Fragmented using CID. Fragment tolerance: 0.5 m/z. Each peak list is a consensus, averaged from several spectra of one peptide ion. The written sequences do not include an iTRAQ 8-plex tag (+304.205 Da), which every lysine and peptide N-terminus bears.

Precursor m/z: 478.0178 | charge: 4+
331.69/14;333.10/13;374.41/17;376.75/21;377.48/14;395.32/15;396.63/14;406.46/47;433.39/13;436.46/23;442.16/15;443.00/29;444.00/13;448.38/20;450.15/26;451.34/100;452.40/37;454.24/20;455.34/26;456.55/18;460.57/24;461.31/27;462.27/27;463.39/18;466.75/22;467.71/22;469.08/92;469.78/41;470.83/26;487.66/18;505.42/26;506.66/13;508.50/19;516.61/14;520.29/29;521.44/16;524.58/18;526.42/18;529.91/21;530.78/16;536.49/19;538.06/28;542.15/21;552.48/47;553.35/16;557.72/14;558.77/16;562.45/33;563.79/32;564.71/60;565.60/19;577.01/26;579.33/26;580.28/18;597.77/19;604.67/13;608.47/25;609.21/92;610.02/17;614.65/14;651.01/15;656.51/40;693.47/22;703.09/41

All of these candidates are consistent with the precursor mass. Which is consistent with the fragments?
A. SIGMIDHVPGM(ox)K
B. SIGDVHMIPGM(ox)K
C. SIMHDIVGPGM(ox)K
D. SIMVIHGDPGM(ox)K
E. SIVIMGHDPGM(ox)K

Option A.

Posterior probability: 99%
Peaks accounted for: 451.34 y1, 552.48 y7²⁺, 609.21 y8²⁺, 406.46 y8³⁺, 703.09 y10²⁺, 469.08 y10³⁺, 505.42 b2, 562.45 b3, 693.47 b4, 529.91 b7²⁺, 656.51 b10²⁺, 452.40 y1+i